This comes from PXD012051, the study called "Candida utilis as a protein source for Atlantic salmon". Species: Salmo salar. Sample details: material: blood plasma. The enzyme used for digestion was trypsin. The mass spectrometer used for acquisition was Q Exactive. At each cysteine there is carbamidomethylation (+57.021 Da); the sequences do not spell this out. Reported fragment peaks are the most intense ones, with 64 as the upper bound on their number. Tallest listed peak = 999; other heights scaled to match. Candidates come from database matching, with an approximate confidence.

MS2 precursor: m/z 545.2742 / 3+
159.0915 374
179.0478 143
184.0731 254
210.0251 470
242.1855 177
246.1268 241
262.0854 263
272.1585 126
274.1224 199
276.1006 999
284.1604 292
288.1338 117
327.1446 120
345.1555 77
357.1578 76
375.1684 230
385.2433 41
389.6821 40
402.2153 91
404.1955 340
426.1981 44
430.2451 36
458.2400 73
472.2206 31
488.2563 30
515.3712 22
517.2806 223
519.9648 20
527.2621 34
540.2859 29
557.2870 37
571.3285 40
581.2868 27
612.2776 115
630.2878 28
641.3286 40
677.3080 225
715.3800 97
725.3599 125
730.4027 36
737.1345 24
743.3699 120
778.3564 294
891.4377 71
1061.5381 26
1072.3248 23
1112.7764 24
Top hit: DGIWTGLITCLKPC
Match probability: 0.99
Formula: C72H116N18O21S2
Backbone bonds with an ion: 10 of 13
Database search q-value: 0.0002
Protein: Complement factor H (cfhl5, A0ABM3CBB4)
Location: 338-351
Species: Salmo salar
Precursor neutral mass: 1632.801 Da
Termini: one end was not made by the enzyme
Stretches of unproven order: D1-W4
What each peak is:
159.09  imm(W)
179.05  y1
242.19  int LK
246.13  int CL-CO
262.09  int TC
272.16  int TGL
274.12  int CL
276.10  y2
288.13  int WT
327.14  int WTG-H2O
345.16  int WTG
357.16  int ITC-H2O
375.17  int ITC
385.24  int TGLI
389.68  y6 2+
402.22  int CLK
404.20  y3
458.24  int GIWT
472.22  b4
488.26  int LITC
517.28  y4
612.28  b6-H2O
630.29  b6
677.31  y5
715.38  a7
725.36  b7-H2O
743.37  b7
778.36  y6
891.44  y7
1061.54  y9